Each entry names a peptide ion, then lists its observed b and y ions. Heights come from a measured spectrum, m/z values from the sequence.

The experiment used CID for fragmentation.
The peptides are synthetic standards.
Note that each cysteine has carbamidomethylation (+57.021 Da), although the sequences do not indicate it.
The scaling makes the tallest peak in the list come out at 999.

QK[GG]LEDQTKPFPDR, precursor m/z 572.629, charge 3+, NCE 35
175.1190 130 "y1"
242.6475 10 "b3²⁺"
316.1635 120 "y5²⁺"
371.2037 50 "b2"
380.2110 60 "y6²⁺"
387.1987 90 "y3"
430.7349 40 "y7²⁺"
479.2354 20 "b7²⁺"
494.7642 529 "y8²⁺"
534.2671 140 "y4"
543.2829 50 "b8²⁺"
552.2776 609 "y9²⁺"
613.3304 20 "b4"
616.7990 330 "y10²⁺"
631.3198 999 "y5"
665.3435 10 "b10²⁺"
673.3409 969 "y11²⁺"
728.3574 50 "b5"
759.4148 30 "y6"
771.3834 90 "b12²⁺"
794.4099 80 "y12²⁺"
856.4159 10 "b6"
957.4636 30 "b7"

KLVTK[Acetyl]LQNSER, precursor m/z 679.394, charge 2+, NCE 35
242.1863 40 "b2"
304.1616 40 "y2"
306.7076 10 "b5²⁺"
341.2547 130 "b3"
391.1936 90 "y3"
442.3024 60 "b4"
458.7460 50 "y7²⁺"
484.3004 30 "b8²⁺"
505.2365 250 "y4"
509.2698 90 "y8²⁺"
527.8164 10 "b9²⁺"
558.8040 50 "y9²⁺"
592.3377 10 "b10²⁺"
612.4079 210 "b5"
615.3461 120 "y10²⁺"
633.2951 440 "y5"
725.4920 210 "b6"
746.3792 639 "y6"
853.5505 130 "b7"
916.4847 370 "y7"
967.5935 70 "b8"
1017.5323 999 "y8"
1054.6255 40 "b9"
1116.6007 779 "y9"
1183.6681 130 "b10"
1229.6848 370 "y10"

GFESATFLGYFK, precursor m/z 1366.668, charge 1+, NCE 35
457.2445 30 "y3"
492.2089 40 "b5"
514.2660 709 "y4"
593.2566 70 "b6"
627.3501 519 "y5"
740.3250 90 "b7"
774.4185 470 "y6"
853.4091 130 "b8"
875.4662 539 "y7"
910.4305 130 "b9"
946.5033 250 "y8"
1033.5353 999 "y9"
1073.4939 360 "b10"
1162.5779 310 "y10"
1220.5623 270 "b11"
1309.6464 30 "y11"

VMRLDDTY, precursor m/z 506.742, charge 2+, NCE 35
182.0812 450 "y1"
231.1162 40 "b2"
283.1288 120 "y2"
365.6812 10 "b6²⁺"
387.2173 100 "b3"
398.1558 50 "y3"
416.2051 200 "b7²⁺"
500.3014 50 "b4"
615.3283 120 "b5"
626.2668 50 "y5"
730.3552 210 "b6"
782.3679 150 "y6"
831.4029 999 "b7"
913.4084 30 "y7"

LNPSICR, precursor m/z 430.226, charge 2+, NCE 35
228.1343 420 "b2"
316.6629 330 "y5²⁺"
335.1496 20 "y2"
373.6843 20 "y6²⁺"
448.2337 10 "y3"
632.3185 999 "y5"

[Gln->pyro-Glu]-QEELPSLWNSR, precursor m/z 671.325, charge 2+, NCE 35
241.0819 40 "b2"
262.1510 10 "y2"
370.1245 200 "b3"
376.1939 80 "y3"
430.2247 60 "y7²⁺"
483.2086 290 "b4"
486.7667 60 "y8²⁺"
562.2732 230 "y4"
580.2613 30 "b5"
762.3893 180 "y6"
780.3774 50 "b7"
859.4421 999 "y7"
966.4567 70 "b8"

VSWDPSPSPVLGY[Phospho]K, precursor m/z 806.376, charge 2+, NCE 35
373.1870 20 "b3"
390.1425 30 "y2"
447.1639 110 "y3"
470.7306 40 "y8²⁺"
488.2140 280 "b4"
514.2466 10 "y9²⁺"
560.2480 90 "y4"
562.7730 200 "y10²⁺"
585.2667 30 "b5"
620.2865 70 "y11²⁺"
659.3164 10 "y5"
672.2988 90 "b6"
713.3262 250 "y12²⁺"
756.3691 190 "y6"
769.3515 40 "b7"
843.4012 30 "y7"
856.3835 40 "b8"
940.4540 190 "y8"
1027.4860 100 "y9"
1052.5048 80 "b10"
1124.5387 999 "y10"
1165.5887 120 "b11"
1222.6102 20 "b12"
1239.5657 150 "y11"
1465.6399 20 "b13"

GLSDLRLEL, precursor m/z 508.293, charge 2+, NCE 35
171.1128 128 "b2"
258.1448 71 "b3"
261.1445 57 "y2"
373.1718 57 "b4"
374.2286 86 "y3"
378.2242 29 "b7²⁺"
423.2400 300 "y7²⁺"
442.7455 999 "b8²⁺"
479.7820 157 "y8²⁺"
486.2558 371 "b5"
530.3297 200 "y4"
642.3569 143 "b6"
643.4138 171 "y5"
755.4410 243 "b7"
758.4407 171 "y6"
845.4727 699 "y7"
884.4836 428 "b8"

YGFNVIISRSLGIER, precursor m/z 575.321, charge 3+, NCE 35
175.1190 20 "y1"
221.0921 80 "b2"
368.1605 50 "b3"
415.7458 50 "y7²⁺"
417.2456 40 "y3"
459.2618 250 "y8²⁺"
474.2671 310 "y4"
482.2034 70 "b4"
515.8038 519 "y9²⁺"
525.7902 80 "b9²⁺"
569.3062 20 "b10²⁺"
581.2719 50 "b5"
587.3511 50 "y5"
621.8801 420 "y11²⁺"
625.8482 110 "b11²⁺"
654.3589 20 "b12²⁺"
674.3832 140 "y6"
678.9016 859 "y12²⁺"
694.3559 60 "b6"
752.4357 999 "y13²⁺"
780.9465 969 "y14²⁺"
807.4399 30 "b7"
830.4843 10 "y7"

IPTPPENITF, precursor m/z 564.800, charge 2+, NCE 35
166.0863 242 "y1"
211.1441 45 "b2"
267.1339 409 "y2"
312.1918 121 "b3"
380.2180 45 "y3"
409.2445 45 "b4"
494.2609 76 "y4"
506.2973 45 "b5"
623.3035 15 "y5"
635.3399 30 "b6"
720.3563 30 "y6"
749.3828 106 "b7"
817.4091 227 "y7"
862.4669 711 "b8"
918.4567 45 "y8"
963.5146 999 "b9"
1015.5095 15 "y9"

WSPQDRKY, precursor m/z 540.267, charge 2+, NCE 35
182.0812 40 "y1"
274.1186 80 "b2"
310.1761 20 "y2"
403.7114 999 "y6²⁺"
447.2274 120 "y7²⁺"
449.7301 150 "b7²⁺"
466.2773 190 "y3"
499.2299 10 "b4"
581.3042 50 "y4"
614.2569 40 "b5"
709.3628 30 "y5"
770.3580 20 "b6"
806.4155 370 "y6"
893.4476 20 "y7"
898.4530 20 "b7"

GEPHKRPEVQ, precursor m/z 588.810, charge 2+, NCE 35
421.1830 20 "b4"
447.2512 50 "y7²⁺"
466.2408 10 "b8²⁺"
472.2402 70 "y4"
495.7776 999 "y8²⁺"
515.7751 100 "b9²⁺"
549.2780 40 "b5"
560.2989 20 "y9²⁺"
628.3413 90 "y5"
705.3791 50 "b6"
756.4363 100 "y6"
893.4952 30 "y7"
990.5479 20 "y8"
1030.5428 20 "b9"

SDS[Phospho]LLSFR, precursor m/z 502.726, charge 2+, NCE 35
175.1190 90 "y1"
203.0663 110 "b2"
261.6554 10 "y4²⁺"
322.1874 150 "y2"
370.0646 60 "b3"
401.6966 40 "y6²⁺"
409.2194 999 "y3"
459.2101 90 "y7²⁺"
483.1487 60 "b4"
522.3035 440 "y4"
596.2327 150 "b5"
635.3875 80 "y5"
683.2648 30 "b6"
802.3859 130 "y6"
830.3332 20 "b7"

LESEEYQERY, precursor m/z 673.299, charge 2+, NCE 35
243.1339 160 "b2"
330.1660 70 "b3"
338.1823 130 "y2"
379.6770 20 "y5²⁺"
444.1983 30 "y6²⁺"
459.2086 90 "b4"
467.2249 220 "y3"
508.7196 50 "y7²⁺"
552.2357 230 "y8²⁺"
582.7620 999 "b9²⁺"
588.2512 210 "b5"
595.2834 220 "y4"
616.7570 150 "y9²⁺"
751.3145 70 "b6"
758.3468 210 "y5"
879.3730 50 "b7"
887.3893 220 "y6"
1008.4156 50 "b8"
1016.4319 50 "y7"
1103.4640 390 "y8"
1164.5167 80 "b9"
1232.5066 10 "y9"